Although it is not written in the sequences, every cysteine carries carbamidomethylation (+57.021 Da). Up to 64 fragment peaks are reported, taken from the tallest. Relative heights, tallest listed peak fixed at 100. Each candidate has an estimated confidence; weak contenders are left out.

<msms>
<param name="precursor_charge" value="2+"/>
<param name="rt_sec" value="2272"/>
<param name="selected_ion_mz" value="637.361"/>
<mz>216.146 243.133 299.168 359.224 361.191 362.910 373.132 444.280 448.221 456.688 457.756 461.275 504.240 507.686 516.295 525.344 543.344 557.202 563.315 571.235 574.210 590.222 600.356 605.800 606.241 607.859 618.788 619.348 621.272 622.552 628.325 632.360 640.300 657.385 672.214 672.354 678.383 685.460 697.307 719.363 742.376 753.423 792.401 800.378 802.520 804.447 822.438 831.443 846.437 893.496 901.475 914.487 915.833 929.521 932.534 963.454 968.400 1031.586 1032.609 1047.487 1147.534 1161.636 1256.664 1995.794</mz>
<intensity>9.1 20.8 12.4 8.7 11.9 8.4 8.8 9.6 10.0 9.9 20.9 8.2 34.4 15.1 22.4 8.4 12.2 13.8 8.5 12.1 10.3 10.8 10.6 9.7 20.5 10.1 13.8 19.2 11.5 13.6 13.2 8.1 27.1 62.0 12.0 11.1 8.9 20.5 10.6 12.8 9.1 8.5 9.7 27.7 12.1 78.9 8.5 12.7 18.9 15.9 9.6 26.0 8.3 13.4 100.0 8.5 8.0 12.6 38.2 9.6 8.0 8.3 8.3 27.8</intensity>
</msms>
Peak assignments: 444.280: y4 | 543.344: y5 | 657.385: y6 | 804.447: y7 | 932.534: y8 | 1031.586: y9 | 516.295: y9^2+ | 243.133: b2 | 525.344: y5-H2O | 457.756: y8-H2O^2+ | 504.240: int(EVQF)
Proposed peptide: IEVQFNVTPVK 0.99
Monoisotopic mass: 1272.7078 Da
Explained intensity: 36%
Cleavages seen: 6 of 10
Species: Flavobacterium johnsoniae

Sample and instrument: Sample organism: Flavobacterium johnsoniae. Proteolytic enzyme: trypsin. The data come from timsTOF Pro.